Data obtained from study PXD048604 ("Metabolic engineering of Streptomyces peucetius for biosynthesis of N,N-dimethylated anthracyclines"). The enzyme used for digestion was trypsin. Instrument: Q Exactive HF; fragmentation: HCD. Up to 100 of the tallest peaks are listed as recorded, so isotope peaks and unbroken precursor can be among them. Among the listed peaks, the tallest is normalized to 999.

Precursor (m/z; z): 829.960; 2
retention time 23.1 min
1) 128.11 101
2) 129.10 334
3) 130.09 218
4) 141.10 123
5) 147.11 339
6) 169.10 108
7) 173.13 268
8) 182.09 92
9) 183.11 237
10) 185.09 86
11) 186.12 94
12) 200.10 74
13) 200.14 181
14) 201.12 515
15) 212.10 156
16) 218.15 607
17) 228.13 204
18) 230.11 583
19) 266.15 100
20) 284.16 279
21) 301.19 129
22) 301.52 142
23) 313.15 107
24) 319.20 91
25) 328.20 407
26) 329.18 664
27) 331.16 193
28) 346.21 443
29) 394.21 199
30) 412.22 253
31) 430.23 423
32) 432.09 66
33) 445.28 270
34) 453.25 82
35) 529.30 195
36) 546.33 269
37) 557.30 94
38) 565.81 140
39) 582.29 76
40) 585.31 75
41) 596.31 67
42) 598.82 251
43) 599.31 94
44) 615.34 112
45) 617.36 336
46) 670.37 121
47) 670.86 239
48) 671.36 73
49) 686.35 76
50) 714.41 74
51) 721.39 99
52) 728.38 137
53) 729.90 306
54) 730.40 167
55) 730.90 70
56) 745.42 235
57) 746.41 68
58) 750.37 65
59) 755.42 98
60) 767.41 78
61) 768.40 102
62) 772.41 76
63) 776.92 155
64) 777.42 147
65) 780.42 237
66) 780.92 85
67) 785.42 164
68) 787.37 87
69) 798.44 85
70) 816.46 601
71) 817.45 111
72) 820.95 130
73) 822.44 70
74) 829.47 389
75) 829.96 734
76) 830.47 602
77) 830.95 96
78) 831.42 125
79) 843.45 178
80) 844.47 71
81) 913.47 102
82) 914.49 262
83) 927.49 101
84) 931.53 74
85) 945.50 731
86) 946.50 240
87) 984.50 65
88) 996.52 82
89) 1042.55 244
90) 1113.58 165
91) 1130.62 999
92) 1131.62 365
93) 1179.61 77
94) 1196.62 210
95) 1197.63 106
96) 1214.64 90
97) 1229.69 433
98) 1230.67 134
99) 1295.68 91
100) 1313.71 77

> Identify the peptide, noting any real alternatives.
VTTQVK[Carbamidomethyl]EAQATVQAK - fairly confident

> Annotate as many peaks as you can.
y10+ = 1130.62, prec++ = 829.96, y9+ = 945.50, y3-NH3+ = 329.18, y2+ = 218.15, y8+ = 816.46, int(TQ) = 230.11, b2+ = 201.12, y3+ = 346.21, y11+ = 1229.69, b4+ = 430.23, y3-H2O+ = 328.20, y10+ isotope = 1131.62, y1+ = 147.11, y6+ = 617.36, y1-H2O+ = 129.10, y13++ = 729.90, b3-H2O+ = 284.16, y4+ = 445.28, y5+ = 546.33, a2+ = 173.13, b8+ = 914.49, b4-H2O+ = 412.22, b11-H2O++ = 598.82, b9+ = 1042.55, y9+ isotope = 946.50, y12-NH3++ = 670.86, b2-H2O+ = 183.11, y14++ = 780.42, y7+ = 745.42, y1-NH3+ = 130.09, b11-H2O+ = 1196.62, int(QV) = 228.13, b5+ = 529.30, int(TTQ) = 331.16, y2-H2O+ = 200.14, b7+ = 843.45, b10+ = 1113.58, int(TQ-H2O) = 212.10, y10++ = 565.81, y7-NH3+ = 728.38, prec-H2O++ = 820.95, y12-H2O++ = 670.37, y11++ = 615.34, int(TTQ-H2O) = 313.15, b11-H2O+ isotope = 1197.63, y9-H2O+ = 927.49, b13++ = 721.39, b10++ = 557.30, b11-NH3++ = 599.31, b12-H2O+ = 1295.68, b11+ = 1214.64, y14++ isotope = 780.92, y8-H2O+ = 798.44, b12+ = 1313.71, b6+ = 714.41, int(AQ) = 200.10, y7+ isotope = 746.41

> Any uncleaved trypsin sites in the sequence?
None present.